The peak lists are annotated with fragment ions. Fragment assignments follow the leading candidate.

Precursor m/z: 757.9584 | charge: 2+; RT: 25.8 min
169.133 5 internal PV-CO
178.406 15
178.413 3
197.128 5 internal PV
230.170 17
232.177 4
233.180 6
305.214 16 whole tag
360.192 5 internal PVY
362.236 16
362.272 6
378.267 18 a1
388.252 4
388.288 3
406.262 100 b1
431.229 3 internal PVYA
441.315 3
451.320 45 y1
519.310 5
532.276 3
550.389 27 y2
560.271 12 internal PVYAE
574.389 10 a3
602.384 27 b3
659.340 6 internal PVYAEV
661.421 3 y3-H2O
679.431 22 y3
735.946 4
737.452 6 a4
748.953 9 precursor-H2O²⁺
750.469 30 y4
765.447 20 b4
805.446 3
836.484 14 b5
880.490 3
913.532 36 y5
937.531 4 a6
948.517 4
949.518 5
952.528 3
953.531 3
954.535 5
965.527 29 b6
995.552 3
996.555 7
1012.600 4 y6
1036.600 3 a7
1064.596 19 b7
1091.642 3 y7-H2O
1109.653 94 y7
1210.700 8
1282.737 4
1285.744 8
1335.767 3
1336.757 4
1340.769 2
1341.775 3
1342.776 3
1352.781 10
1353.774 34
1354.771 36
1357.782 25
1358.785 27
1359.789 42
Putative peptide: (tmtpro)-TPVYAEVK(tmtpro)
Confidence in the match: 0.99
Alternatives: none in contention
PTMs: a TMTpro tag on the N-terminus and a TMTpro tag on K8
Formula: C58[13C]14H117N11[15N]4O19
Theoretical neutral mass: 1513.9001 Da
Intensity explained: 63%
Bonds covered: 7 of 7
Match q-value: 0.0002

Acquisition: The analysed material came from Homo sapiens. Recorded for this sample: strain: HCT116; material: cell lysate; extract: soluble fraction after 48-58 °C heat gradient; multiplexed treatments: water control, O-acetyl-ADP-ribose, ADP-ribose, nicotinamide, NAD, AMP (1 mM each). Protein digestion was performed with trypsin. Instrument used: Orbitrap Fusion Lumos. Fragmentation used: HCD.